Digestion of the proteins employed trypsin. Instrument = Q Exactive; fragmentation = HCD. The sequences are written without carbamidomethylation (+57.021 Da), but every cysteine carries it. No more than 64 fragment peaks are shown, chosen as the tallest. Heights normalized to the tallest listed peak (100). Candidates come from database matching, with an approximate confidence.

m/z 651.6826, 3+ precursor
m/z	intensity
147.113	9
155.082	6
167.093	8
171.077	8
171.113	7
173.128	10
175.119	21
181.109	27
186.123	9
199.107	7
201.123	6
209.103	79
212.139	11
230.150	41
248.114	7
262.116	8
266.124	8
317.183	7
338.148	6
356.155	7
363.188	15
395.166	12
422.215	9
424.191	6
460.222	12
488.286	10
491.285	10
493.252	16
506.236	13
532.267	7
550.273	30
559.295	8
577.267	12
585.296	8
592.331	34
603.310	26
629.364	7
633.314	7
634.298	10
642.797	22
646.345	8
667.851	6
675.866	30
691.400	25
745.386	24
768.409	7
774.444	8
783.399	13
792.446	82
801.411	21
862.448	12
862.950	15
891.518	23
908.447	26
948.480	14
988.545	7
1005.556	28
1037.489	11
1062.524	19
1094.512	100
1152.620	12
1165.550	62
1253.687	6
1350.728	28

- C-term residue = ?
  It is lysine (K).

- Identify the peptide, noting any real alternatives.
    TKSTGGAPTFNVTVTKTDK - confident, 99%

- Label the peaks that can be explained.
  792.446 [y7] | 230.150 [b2] | 592.331 [y5] | 675.866 [y12 2+] | 1005.556 [y9] | 1350.728 [y12] | 603.310 [b7] | 691.400 [y6] | 891.518 [y8] | 801.411 [b9] | 1062.524 [b11] | 363.188 [y3] | 862.950 [y17 2+ iso1] | 948.480 [b10] | 783.399 [b9-H2O] | 1152.620 [y10] | 460.222 [int. PTFN] | 862.448 [y17 2+] | 212.139 [b2-H2O] | 491.285 [y4] | 173.128 [int. VT-CO] | 147.113 [y1] | 774.444 [y7-H2O] | 585.296 [b7-H2O] | 768.409 [y15 2+] | 171.113 [int. PT-CO] | 317.183 [b3] | 199.107 [int. PT] | 201.123 [int. VT]

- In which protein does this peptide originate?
  Profilin-1 (PFN1, P07737), residues 90 to 108.

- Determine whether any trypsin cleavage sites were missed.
  n = 2; after K2 and K16.

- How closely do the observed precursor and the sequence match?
  Calc. m/z 651.6811, error +2.3 ppm.

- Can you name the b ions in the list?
  b2, b3, b7, b9, b10 and b11.